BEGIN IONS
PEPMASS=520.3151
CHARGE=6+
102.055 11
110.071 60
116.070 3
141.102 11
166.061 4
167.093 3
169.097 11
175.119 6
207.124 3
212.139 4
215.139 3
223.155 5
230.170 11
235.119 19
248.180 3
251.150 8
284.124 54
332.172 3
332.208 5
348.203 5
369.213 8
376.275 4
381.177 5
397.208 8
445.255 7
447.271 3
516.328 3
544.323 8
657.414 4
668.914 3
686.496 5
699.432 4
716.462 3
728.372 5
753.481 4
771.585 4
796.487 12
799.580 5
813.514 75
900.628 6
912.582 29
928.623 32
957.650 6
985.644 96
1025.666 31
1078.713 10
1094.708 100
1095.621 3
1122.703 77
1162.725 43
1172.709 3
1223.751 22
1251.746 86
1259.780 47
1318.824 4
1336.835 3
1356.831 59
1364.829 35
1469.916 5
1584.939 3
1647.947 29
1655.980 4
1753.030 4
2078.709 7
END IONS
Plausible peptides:
1) [TMT6plex]-VK[TMT6plex]LEGHELPADLPPHLVPPSK[TMT6plex]R [very strong, 99%]
PTMs: a TMT 6/10/11-plex tag on the N-terminus, a TMT 6/10/11-plex tag on K2 and a TMT 6/10/11-plex tag on K21
Formula: C135[13C]12H241N34[15N]3O36
Calculated mass: 3115.8479 Da
Mass error: -0.3 ppm
Intensity explained: 93%
Protein match: EH domain-containing protein 1 (EHD1, Q9H4M9)
Organism: Homo sapiens
Order taken from the database: V1-K2, P19-K21
Fragment annotation: {"y1 +R": 175.12, "y4 +PSK[TMT6plex]": 716.46, "y5 +P": 813.51, "y6 +V": 912.58, "y7 +L": 1025.67, "y8 +H": 1162.73, "y9 +P": 1259.78, "y10 +P": 1356.83, "y11 +L": 1469.92, "y12 +D": 1584.94, "y13 +A": 1655.98, "y14 +P": 1753.03, "b2 +[TMT6plex]-VK[TMT6plex]": 686.50, "b3 +L": 799.58, "b4 +E": 928.62, "b5 +G": 985.64, "b6 +H": 1122.70, "b7 +E": 1251.75, "b8 +L": 1364.83, "b11 +PAD": 1647.95, "y4-NH3": 699.43, "y5-NH3": 796.49, "a3": 771.59, "a4": 900.63, "a5": 957.65, "a6": 1094.71, "a7": 1223.75, "a8": 1336.84, "int PA-CO": 141.10, "int PA": 169.10, "int PH-CO": 207.12, "int HL-CO": 223.16, "int PH": 235.12, "int HL": 251.15, "int PAD": 284.12, "int PPH": 332.17, "int PHL": 348.20, "int LPAD": 397.21, "int LPPH": 445.26, "int PHLV": 447.27, "int PPHLV": 544.32, "int K[TMT6plex]LEG": 657.41, "Imm-E": 102.06, "Imm-H": 110.07, "intact tag": 230.17}

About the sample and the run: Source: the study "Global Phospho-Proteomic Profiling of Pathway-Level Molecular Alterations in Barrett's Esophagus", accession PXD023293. Species sampled: Homo sapiens. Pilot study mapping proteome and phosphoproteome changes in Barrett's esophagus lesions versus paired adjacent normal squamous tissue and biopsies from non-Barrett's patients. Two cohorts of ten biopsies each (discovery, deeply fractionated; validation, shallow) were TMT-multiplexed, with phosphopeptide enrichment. The sample: material: esophageal biopsy; multiplexed: Barrett's esophagus, paired adjacent normal and non-Barrett's control biopsies. Protein cleavage by trypsin. The experiment used Q Exactive HF-X as its mass spectrometer. Charge deconvolution was applied to those fragments whose charge was readable.